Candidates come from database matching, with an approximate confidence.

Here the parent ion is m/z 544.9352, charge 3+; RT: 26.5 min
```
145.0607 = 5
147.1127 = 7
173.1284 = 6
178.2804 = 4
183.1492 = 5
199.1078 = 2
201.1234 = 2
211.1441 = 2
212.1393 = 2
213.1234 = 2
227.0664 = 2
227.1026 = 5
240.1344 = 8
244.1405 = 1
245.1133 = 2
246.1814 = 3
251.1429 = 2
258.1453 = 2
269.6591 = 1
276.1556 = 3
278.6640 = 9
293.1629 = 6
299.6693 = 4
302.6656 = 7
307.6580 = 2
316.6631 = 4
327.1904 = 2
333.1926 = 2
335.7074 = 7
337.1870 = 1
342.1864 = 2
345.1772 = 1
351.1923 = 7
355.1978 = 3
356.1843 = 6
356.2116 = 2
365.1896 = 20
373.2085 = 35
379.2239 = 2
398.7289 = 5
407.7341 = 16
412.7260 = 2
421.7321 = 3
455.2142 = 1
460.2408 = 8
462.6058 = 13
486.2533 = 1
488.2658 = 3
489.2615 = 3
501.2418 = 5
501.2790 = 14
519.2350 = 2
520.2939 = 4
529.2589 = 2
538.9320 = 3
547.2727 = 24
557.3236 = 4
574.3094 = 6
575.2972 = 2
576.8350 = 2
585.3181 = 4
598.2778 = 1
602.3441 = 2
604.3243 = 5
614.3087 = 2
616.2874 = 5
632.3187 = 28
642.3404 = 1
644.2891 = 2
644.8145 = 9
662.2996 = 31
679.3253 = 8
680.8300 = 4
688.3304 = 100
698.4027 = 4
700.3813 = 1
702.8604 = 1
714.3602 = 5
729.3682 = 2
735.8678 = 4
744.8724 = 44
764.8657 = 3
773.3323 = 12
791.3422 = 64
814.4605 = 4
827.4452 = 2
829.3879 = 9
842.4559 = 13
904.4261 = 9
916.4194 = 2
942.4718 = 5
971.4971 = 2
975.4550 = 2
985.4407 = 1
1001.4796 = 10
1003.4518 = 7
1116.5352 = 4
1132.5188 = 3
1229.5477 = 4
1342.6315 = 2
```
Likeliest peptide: GSISRMPIEDSSPEK (confidence 99%)
Modifications: none
Elemental formula: C67H113N19O26S
Error: +0.8 ppm
Backbone bonds with an ion: 13 of 14
Protein match: Nuclear receptor corepressor 1 (NCOR1, O75376)
Species: Homo sapiens
Fragment annotation: y12++ at 688.3304; y7+ at 791.3422; y13++ at 744.8724; y3+ at 373.2085; y6+ at 662.2996; b6+ at 632.3187; y5+ at 547.2727; b7++ at 365.1896; b5+ at 501.2790; b8+ at 842.4559; y7-H2O+ at 773.3323; y9+ at 1001.4796; y11++ at 644.8145; y8+ at 904.4261; y4+ at 460.2408; b13++ at 679.3253; b3-H2O+ at 240.1344; y1+ at 147.1127; y3-NH3+ at 356.1843; int(SI-CO) at 173.1284; int(PE) at 227.1026; y9++ at 501.2418; int(PI-CO) at 183.1492; b2+ at 145.0607; a6+ at 604.3243; b6++ at 316.6631; a8+ at 814.4605; y13-H2O++ at 735.8678; int(ISRM) at 488.2658; y3-H2O+ at 355.1978; parent-H2O+++ at 538.9320; b8++ at 421.7321; y10+ at 1132.5188; y2+ at 276.1556; b9+ at 971.4971; b7+ at 729.3682; int(MPI) at 342.1864; int(SI) at 201.1234; b6-H2O+ at 614.3087; b3+ at 258.1453; b5++ at 251.1429; int(PI) at 211.1441; b6-H2O++ at 307.6580; y5-H2O+ at 529.2589; int(PE-CO) at 199.1078; b8-H2O++ at 412.7260; y6-H2O+ at 644.2891; b9++ at 486.2533; b4+ at 345.1772; int(PIED) at 455.2142; int(SR) at 244.1405

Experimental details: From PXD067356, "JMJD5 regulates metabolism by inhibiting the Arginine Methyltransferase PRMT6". The study's record names Homo sapiens and Mus musculus. The sample was digested using trypsin. Setup: Orbitrap Fusion Lumos, HCD.